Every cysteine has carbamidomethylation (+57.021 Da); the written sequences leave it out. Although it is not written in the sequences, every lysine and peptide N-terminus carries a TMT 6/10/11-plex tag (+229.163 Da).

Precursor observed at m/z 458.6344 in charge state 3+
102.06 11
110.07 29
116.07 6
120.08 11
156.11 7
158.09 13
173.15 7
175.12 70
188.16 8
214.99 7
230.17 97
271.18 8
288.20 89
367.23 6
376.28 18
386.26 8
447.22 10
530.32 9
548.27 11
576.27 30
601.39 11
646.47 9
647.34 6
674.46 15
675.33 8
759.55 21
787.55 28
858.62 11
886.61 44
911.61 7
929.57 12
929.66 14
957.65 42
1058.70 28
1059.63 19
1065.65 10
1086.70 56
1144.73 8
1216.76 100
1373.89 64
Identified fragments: y1 +R 175.12, y2 +I 288.20, b2 +SK 674.46, b3 +I 787.55, b4 +V 886.61, b5 +A 957.65, b6 +E 1086.70, y1-NH3 158.09, y2-NH3 271.18, a2 646.47, a3 759.55, a4 858.62, a5 929.66, a6 1058.70, parent 1373.89, imm(E) 102.06, whole tag 230.17
Interpretation: SKIVAEIR
Certainty: near certain
Modified residues: only the fixed ones | Chemical formula: C56[13C]8H114N14[15N]2O16 | Theoretical neutral mass: 1372.8808 Da | Error: +0.4 ppm | Explained intensity: 64% | Backbone bonds with an ion: 6 of 7 | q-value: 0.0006 | Protein: Pumilio homolog 1 (PUM1, Q14671) | Species: Homo sapiens | Precursor neutral mass: 1372.881 Da

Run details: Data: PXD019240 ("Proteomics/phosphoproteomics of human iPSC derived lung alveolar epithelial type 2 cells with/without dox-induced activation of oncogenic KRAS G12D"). Species of origin: Homo sapiens. The sample: strain: iPSC line with NKX2-1 GFP and SFTPC tdTomato reporters; material: iPSC-derived alveolar epithelial type 2 cells; genotype: doxycycline-inducible KRAS G12D in AAVS1; extract: whole proteome; tmt mix: doxycycline vs vehicle. Peptides were generated by digestion with trypsin. Acquisition instrument: Q Exactive HF-X. Fragment m/z values are singly charged equivalents where a charge could be assigned, and as recorded otherwise.